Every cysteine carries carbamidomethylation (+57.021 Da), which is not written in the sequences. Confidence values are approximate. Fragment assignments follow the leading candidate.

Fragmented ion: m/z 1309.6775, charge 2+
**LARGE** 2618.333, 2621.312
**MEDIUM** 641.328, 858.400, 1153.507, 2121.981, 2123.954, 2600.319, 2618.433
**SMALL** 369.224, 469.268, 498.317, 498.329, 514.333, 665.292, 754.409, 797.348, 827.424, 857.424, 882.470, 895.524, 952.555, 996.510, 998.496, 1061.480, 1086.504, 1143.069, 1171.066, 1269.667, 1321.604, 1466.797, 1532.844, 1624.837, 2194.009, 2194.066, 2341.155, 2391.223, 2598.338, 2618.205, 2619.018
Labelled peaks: precursor+ (2618.333), y7+ (858.400), b6+ (641.328), b7+ (754.409), y9+ (1086.504), y21+ (2391.223), b9+ (996.510), b8+ (882.470), b14+ (1532.844), y4-NH3+ (469.268)
Best candidate: NLNDALIQNPNLLVDIPCN[Deamidated]ELPK [0.45]; or other [0.55]
Precursor neutral mass: 2617.340 Da

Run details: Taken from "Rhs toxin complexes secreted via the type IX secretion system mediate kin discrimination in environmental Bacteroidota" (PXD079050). Organism of origin: Chryseobacterium nematophagum. Recorded for this sample: material: culture supernatant (secreted proteins); genotype: wild type; time: overnight culture; extract: TCA precipitation. The sample was digested using trypsin. Instrument used: timsTOF HT.